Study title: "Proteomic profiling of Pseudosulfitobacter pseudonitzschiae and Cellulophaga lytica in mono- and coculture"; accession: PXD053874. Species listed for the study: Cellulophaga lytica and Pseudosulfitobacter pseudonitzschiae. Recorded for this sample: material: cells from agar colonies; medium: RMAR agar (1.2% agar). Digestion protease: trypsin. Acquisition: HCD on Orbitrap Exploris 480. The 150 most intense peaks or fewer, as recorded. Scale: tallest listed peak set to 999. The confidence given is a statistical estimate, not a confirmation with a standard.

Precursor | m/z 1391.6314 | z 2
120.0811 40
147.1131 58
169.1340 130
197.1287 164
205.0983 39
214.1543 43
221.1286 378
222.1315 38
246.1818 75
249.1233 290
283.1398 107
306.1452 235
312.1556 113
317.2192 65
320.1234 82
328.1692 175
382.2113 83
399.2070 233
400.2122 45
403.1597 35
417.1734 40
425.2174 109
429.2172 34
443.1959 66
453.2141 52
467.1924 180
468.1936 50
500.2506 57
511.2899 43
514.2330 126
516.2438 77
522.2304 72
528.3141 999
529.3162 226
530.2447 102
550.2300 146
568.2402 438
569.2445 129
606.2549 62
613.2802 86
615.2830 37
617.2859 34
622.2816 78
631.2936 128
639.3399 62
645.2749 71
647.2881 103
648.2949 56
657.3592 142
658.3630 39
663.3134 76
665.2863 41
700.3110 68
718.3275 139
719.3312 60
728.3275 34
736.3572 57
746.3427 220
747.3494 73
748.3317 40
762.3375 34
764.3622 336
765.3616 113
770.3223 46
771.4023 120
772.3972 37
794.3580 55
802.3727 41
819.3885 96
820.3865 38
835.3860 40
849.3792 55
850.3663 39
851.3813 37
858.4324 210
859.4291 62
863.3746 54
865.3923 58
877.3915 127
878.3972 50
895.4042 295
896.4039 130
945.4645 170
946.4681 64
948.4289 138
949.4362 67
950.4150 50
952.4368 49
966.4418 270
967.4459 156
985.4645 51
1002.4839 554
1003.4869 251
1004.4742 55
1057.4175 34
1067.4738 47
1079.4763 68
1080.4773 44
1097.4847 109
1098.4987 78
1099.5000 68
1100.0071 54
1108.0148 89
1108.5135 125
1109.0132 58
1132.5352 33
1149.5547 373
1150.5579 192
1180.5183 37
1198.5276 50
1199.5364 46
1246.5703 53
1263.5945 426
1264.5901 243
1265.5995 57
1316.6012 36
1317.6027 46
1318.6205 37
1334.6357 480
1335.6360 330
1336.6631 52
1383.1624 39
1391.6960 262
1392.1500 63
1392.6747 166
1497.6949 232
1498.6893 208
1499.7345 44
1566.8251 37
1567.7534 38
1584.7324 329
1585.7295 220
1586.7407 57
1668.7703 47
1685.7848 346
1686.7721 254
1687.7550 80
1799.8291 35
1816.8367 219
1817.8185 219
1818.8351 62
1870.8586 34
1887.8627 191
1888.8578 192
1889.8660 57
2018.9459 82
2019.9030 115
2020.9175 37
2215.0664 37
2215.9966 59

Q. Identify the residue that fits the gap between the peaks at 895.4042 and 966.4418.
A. They sit 71.0376 apart, and that matches alanine (A) (residue mass 71.0371).

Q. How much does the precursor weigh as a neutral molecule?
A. Take the m/z, subtract 1.00728, multiply what remains by 2, and you get 2781.248 Da.

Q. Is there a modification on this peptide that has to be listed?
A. No, none.

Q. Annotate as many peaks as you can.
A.
  528.3141 y5
  1002.4839 y10
  1334.6357 y13
  568.2402 b5
  1263.5945 y12
  221.1286 a2
  1149.5547 y11
  1685.7848 y16
  764.3622 b7
  1335.6360 y13 isotope
  1584.7324 y15
  895.4042 b8
  249.1233 b2
  966.4418 b9
  1003.4869 y10 isotope
  1264.5901 y12 isotope
  306.1452 b3
  399.2070 internal-PVMA
  1497.6949 y14
  529.3162 y5 isotope
  1585.7295 y15 isotope
  858.4324 y8
  1498.6893 y14 isotope
  1150.5579 y11 isotope
  1888.8578 y18 isotope
  1887.8627 y18
  467.1924 internal-FGFD
  328.1692 internal-PVM
  945.4645 y9
  197.1287 internal-PV
  967.4459 b9 isotope
  550.2300 b5-H2O
  657.3592 y6
  948.4289 b9-H2O
  169.1340 internal-PV-CO
  896.4039 b8 isotope
  569.2445 b5 isotope
  631.2936 internal-PVMAMT
  877.3915 b8-H2O
  1108.5135 y21^2 isotope
  771.4023 y7
  312.1556 internal-DPV
  765.3616 b7 isotope
  425.2174 a4
  1097.4847 b10
  283.1398 internal-PNA
  647.2881 b6-H2O
  530.2447 internal-PVMAM
  1108.0148 y21^2
  382.2113 internal-PNAV
  320.1234 internal-GFD
  246.1818 y2
  1079.4763 b10-H2O
  949.4362 b9-H2O isotope
  443.1959 internal-DPVM
  317.2192 y3
  946.4681 y9 isotope
  859.4291 y8 isotope
  147.1131 y1
  1109.0132 y21^2 2nd isotope
  1889.8660 y18 2nd isotope
  1586.7407 y15 2nd isotope
  1265.5995 y12 2nd isotope
  648.2949 b6-H2O isotope
  1246.5703 y12-NH3
  453.2141 b4
  985.4645 y10-NH3
  878.3972 b8-H2O isotope
  468.1936 internal-FGFD isotope
  1198.5276 b11
  1199.5364 b11 isotope
  1317.6027 y13-NH3
  400.2122 internal-PVMA isotope
  1080.4773 b10-H2O isotope
  511.2899 y5-NH3
  120.0811 F immonium
  658.3630 y6 isotope
  205.0983 internal-FG
  222.1315 a2 isotope
  1180.5183 b11-H2O
  1132.5352 y11-NH3

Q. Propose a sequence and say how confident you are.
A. {"TFGFDPVMAMTSYANFGSSNEPNAVK": "99%"}

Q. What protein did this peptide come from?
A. Malic protein NAD-binding protein (Celly_1875, F0RCK1, Cellulophaga lytica), residues 619 to 644.

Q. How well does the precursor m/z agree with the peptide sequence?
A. The mass error is +2.4 ppm, as the calculated m/z is 1391.6280.